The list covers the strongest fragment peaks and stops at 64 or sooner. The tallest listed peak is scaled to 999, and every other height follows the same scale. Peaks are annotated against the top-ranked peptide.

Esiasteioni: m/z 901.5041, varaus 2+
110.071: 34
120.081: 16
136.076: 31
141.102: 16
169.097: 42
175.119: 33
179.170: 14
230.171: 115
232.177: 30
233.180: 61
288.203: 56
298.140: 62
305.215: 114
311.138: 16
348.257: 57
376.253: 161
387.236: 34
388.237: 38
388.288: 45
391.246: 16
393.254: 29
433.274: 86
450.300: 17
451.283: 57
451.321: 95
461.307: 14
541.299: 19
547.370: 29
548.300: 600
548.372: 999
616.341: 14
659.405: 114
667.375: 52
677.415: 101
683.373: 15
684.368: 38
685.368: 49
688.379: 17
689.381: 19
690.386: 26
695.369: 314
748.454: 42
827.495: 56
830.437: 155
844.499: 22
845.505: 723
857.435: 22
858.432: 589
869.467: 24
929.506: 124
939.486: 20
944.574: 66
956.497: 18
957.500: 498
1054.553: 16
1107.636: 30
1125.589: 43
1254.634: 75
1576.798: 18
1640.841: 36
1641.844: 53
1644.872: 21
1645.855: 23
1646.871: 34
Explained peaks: 451.321 (y1); 548.372 (y2); 677.415 (y3); 748.454 (y4); 845.505 (y5); 944.574 (y6); 1107.636 (y7); 685.368 (y9^2); 376.253 (b1); 433.274 (b2); 548.300 (b3); 695.369 (b4); 858.432 (b5); 957.500 (b6); 1054.553 (b7); 1125.589 (b8); 1254.634 (b9); 659.405 (y3-H2O); 827.495 (y5-H2O); 939.486 (b6-H2O); 348.257 (a1); 667.375 (a4); 830.437 (a5); 929.506 (a6); 141.102 (internal-PA-CO); 169.097 (internal-PA); 298.140 (internal-PAE); 311.138 (internal-FY); 120.081 (imm F); 136.076 (imm Y); 305.215 (intact tag)
Suggested sequence: [+304.2071]-AGN[+0.9840]FYVPAEPK[+304.2071]
Estimated probability: 0.99
PTMs: a TMTpro tag on the N-terminus, deamidation on N3 and a TMTpro tag on K11
Formula: C72[13C]14H130N14[15N]4O23
Backbone bonds with an ion: 10 of 10
From protein: Large ribosomal subunit protein uL30 (RPL7, P18124)
Position in protein: 78-88
Order not shown by the fragments: none

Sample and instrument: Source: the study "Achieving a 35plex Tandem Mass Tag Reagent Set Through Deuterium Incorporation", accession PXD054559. Source species: Homo sapiens. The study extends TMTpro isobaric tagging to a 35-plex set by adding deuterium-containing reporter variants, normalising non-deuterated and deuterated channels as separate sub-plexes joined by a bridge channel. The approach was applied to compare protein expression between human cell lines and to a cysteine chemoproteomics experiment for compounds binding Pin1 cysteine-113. Sample conditions: material: cells. Protease used: trypsin. Note that fragmentation was by HCD.